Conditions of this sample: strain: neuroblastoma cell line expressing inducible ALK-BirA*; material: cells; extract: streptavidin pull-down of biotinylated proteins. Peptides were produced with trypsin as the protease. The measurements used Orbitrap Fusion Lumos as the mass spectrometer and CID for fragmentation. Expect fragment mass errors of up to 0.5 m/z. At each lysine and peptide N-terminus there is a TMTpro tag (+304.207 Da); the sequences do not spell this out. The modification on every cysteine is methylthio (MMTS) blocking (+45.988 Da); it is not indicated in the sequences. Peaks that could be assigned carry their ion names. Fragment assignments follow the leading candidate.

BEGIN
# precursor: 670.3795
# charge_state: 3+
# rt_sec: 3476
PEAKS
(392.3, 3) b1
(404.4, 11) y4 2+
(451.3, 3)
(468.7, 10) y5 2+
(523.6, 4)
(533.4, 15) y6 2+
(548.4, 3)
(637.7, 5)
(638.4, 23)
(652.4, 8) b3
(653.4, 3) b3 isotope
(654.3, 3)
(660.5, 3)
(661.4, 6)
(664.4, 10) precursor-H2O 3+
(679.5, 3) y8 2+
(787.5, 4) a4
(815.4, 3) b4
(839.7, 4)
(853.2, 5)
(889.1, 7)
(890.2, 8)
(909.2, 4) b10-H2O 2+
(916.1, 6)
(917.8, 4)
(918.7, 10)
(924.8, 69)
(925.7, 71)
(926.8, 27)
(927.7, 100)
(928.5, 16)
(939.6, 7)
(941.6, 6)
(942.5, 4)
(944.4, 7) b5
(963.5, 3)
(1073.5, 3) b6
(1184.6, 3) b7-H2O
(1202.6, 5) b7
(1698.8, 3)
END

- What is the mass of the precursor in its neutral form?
  Applying (m/z − 1.00728) × 3 yields 2008.117 Da.

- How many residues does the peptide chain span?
  11 residues in total.

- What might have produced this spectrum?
  SIFYEEELSKR (prob. 99%)

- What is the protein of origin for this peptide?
  Serine/threonine-protein kinase MRCK alpha (CDC42BPA, Q5VT25), residues 697 to 707.

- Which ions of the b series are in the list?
  b1, b3, b4, b5, b6 and b7.